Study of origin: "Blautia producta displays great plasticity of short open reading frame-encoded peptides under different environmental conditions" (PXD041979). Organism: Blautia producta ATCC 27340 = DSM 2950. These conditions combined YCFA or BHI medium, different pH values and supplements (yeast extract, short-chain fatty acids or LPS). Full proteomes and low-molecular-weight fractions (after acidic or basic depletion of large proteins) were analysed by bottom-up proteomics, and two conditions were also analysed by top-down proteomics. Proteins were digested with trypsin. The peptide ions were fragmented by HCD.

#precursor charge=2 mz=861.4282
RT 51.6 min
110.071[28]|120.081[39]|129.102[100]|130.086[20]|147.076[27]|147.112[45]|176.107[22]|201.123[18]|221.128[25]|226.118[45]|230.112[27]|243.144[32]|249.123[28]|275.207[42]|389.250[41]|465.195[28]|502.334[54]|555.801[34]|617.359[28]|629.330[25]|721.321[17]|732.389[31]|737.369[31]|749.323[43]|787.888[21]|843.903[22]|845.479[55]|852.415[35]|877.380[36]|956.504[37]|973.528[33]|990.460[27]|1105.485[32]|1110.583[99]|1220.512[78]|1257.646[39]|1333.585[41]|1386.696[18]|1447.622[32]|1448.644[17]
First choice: FTSEFHQLDDINKK
Confidence: 99%
Modified residues: none
Calculated monoisotopic mass: 1720.8420 Da
Explained intensity: 87%
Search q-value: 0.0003
Source protein: DUF1657 domain-containing protein (GXM18_18395, A0ABX6JAW9)
Observed mass: 1720.842 Da
Order not shown by the fragments: none
Labelled peaks: {"immonium H": 110.071, "immonium F": 120.081, "y1-18": 129.102, "y1-17": 130.086, "y1": 147.112, "a2": 221.128, "int NK": 243.144, "b2": 249.123, "y2": 275.207, "y3": 389.250, "b4": 465.195, "y4": 502.334, "y9^2": 555.801, "y5": 617.359, "y10^2": 629.330, "y6": 732.389, "y12^2": 737.369, "b6": 749.323, "y13^2": 787.888, "y7": 845.479, "prec-18^2": 852.415, "b7": 877.380, "y8-17": 956.504, "y8": 973.528, "b8": 990.460, "b9": 1105.485, "y9": 1110.583, "b10": 1220.512, "y10": 1257.646, "b11": 1333.585, "y11": 1386.696, "b12": 1447.622}